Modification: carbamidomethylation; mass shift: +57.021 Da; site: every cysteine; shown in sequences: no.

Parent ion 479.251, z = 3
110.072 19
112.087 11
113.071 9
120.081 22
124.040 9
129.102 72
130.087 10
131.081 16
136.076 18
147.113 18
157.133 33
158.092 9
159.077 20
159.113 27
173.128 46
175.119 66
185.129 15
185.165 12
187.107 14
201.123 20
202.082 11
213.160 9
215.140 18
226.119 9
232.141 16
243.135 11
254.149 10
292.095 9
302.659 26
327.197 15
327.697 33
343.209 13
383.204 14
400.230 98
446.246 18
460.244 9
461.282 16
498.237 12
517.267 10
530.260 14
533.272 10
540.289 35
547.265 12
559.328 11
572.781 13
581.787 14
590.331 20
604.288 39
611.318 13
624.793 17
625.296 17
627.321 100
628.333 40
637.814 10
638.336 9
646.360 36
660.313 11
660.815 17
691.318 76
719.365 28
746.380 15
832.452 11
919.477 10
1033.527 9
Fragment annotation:
| m/z | ion |
|---|---|
| 175.119 | y1 |
| 400.230 | y3 |
| 547.265 | y4 |
| 604.288 | y5 |
| 691.318 | y6 |
| 446.246 | b4 |
| 559.328 | b5 |
| 646.360 | b6 |
| 158.092 | y1-NH3 |
| 383.204 | y3-NH3 |
| 540.289 | y5-CH4SO |
| 627.321 | y6-CH4SO |
| 292.095 | SGM[Oxidation] internal |
| 112.087 | imm R-NH3 |
First choice: M[Oxidation]KGLLSVSGM[Oxidation]PQR, 0.98
Mods: oxidation on M1 and oxidation on M10; Calculated mass: 1434.7323 Da; Explained intensity: 38%; Backbone bonds with an ion: 8 of 12; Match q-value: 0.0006; Protein match: CobW C-terminal domain-containing protein (LOC100836558, I1IDJ6); Organism: Brachypodium distachyon; Precursor neutral mass: 1434.731 Da

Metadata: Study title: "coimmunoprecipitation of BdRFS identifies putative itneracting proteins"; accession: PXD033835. The sample material stems from Brachypodium distachyon. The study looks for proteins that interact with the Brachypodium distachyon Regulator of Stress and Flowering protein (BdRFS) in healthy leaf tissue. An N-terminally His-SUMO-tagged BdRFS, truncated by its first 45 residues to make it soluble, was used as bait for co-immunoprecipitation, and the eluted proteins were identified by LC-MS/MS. Experimental condition: material: leaf; health: healthy; extract: co-immunoprecipitation eluate, in-gel trypsin digest. Enzyme: trypsin. These are HCD spectra acquired on Q Exactive HF.